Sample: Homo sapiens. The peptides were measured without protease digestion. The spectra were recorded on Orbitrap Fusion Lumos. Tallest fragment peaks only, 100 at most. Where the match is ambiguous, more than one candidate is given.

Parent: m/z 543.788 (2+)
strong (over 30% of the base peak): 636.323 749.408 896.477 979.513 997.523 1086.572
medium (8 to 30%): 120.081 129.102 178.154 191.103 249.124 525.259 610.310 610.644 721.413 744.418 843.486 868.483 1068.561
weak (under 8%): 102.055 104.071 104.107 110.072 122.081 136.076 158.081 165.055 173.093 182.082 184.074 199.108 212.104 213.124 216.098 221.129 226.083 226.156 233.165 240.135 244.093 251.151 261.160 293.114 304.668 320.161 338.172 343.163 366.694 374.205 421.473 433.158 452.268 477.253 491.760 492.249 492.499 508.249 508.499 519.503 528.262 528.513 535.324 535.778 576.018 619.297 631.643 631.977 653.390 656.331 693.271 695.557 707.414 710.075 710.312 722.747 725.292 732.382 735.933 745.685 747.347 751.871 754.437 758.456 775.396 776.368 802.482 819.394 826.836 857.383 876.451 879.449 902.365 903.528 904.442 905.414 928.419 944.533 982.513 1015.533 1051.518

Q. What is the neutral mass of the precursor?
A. By the relation M = (m/z − 1.00728) × 2, M is 1085.561 Da.

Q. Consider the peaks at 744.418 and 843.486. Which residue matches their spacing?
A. Difference 99.068, in line with valine (V) (residue mass 99.068).

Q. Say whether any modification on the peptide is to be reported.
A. No, there is none to report.

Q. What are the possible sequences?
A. NEVRHIFTA 99%

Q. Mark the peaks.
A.
749.408  b6
896.477  b7
1086.572  precursor
636.323  b5
979.513  b8-H2O
997.523  b8
721.413  a6
868.483  a7
843.486  y7
191.103  y2
120.081  imm F
249.124  int. FT
744.418  y6
244.093  b2
338.172  y3
320.161  y3-H2O
879.449  b7-NH3
221.129  int. FT-CO
619.297  b5-NH3
216.098  a2
110.072  imm H
732.382  b6-NH3
251.151  int. HI
173.093  y2-H2O
366.694  b6-NH3++
226.083  b2-H2O
102.055  imm E
261.160  int. IF
233.165  int. IF-CO
343.163  b3

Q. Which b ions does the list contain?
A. b2, b3, b5, b6, b7 and b8.